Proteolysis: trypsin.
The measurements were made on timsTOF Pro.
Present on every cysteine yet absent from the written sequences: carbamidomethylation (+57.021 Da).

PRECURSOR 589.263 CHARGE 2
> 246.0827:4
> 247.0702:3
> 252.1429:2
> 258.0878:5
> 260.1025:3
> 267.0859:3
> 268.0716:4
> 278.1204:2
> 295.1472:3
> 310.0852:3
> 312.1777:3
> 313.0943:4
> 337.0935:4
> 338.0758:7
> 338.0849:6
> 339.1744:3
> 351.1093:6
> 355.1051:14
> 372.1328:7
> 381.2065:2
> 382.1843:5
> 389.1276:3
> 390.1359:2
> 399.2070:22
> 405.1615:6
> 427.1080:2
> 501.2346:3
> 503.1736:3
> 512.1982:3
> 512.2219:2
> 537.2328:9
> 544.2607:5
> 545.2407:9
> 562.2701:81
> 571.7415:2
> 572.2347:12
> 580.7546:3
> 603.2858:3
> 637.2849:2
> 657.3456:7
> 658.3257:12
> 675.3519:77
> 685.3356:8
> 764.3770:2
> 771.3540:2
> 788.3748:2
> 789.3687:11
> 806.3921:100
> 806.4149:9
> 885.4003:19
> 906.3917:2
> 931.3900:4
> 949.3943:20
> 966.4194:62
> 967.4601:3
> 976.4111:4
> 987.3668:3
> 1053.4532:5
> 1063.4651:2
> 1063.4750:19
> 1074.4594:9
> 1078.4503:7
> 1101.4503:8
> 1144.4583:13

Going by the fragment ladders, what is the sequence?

Since the precursor at m/z 589.263 has charge 2+, its neutral mass is 1176.511 Da.

From the C-terminus, the y series, with water plus one proton (19.018) as its origin:
y2 312.1777: +293.1599 = a gap that may be H + R (this step gives no order)
y3 399.2070: +87.0293 = S
y4 562.2701: +163.0631 = Y
y5 675.3519: +113.0818 = L/I
y6 806.3921: +131.0402 = M
y7 966.4194: +160.0273 = C(+57.02)
y8 1063.4750: +97.0556 = P
Mass difference, last y ion to MH+: 114.04 = N

b series | from N-terminus | start H+ (1.007):
b ion 372.1328: +371.1255 = residues left unassigned
b ion 503.1736: +131.0408 = M

Partial sequence: NPCMLYS<gap 293.1599>. Leu and Ile weigh the same, so both are written L.

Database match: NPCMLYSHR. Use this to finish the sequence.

Gap 293.1599 -> HR (293.160)
Peptide mass: 1176.517 Da (calculated).

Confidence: 0.99
Peak assignments: 258.0878: internal-PC, 295.1472: y2-NH3+, 312.1777: y2+, 355.1051: b3-NH3+, 372.1328: b3+, 382.1843: y3-NH3+, 389.1276: internal-PCM, 399.2070: y3+, 405.1615: internal-CML, 503.1736: b4+, 544.2607: y4-H2O+, 545.2407: y4-NH3+, 562.2701: y4+, 580.7546: parent-NH3++, 657.3456: y5-H2O+, 658.3257: y5-NH3+, 675.3519: y5+, 788.3748: y6-H2O+, 789.3687: y6-NH3+, 806.3921: y6+, 949.3943: y7-NH3+, 966.4194: y7+, 1063.4750: y8+